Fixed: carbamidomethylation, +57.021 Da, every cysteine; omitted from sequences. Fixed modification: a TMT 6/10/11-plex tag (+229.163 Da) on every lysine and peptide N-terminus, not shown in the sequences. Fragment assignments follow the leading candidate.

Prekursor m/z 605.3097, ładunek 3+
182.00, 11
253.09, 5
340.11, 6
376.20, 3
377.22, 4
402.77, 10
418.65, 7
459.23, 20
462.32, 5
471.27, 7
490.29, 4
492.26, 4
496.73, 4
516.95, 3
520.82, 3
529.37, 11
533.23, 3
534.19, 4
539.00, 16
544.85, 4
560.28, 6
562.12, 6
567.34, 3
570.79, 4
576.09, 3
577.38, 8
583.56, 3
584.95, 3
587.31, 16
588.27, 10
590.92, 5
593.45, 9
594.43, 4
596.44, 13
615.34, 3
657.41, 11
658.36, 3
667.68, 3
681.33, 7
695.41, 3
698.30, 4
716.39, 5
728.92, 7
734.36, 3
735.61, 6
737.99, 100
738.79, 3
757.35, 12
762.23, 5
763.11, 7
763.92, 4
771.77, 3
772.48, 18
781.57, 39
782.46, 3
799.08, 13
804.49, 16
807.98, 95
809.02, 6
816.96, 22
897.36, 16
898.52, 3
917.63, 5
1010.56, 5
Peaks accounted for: 182.00 is y1, 253.09 is y2, 340.11 is y3, 567.34 is y5, 695.41 is y6, 897.36 is y8, 1010.56 is y9, 657.41 is b4, 804.49 is b5, 402.77 is b5^2, 917.63 is b6, 459.23 is b6^2, 737.99 is b11^2, 781.57 is b12^2, 816.96 is b13^2, 772.48 is b12-H2O^2, 807.98 is b13-H2O^2, 658.36 is b4 isotope, 898.52 is y8 isotope
Putative peptide: LAQDFLDSQNLSAY
P(correct): 90%
Not ruled out: -
Elemental formula: C78[13C]4H125N18[15N]O27; Intensity explained: 60%; Bond coverage: 8 of 13; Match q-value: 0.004; Observed mass: 1812.907 Da

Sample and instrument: Sample from Homo sapiens. Experimental condition: fraction: 5. Digestion protease: trypsin. The fragmentation method was CID, and the measurements were made on Orbitrap Fusion Lumos. The fragment scans are low resolution (about ±0.5 m/z).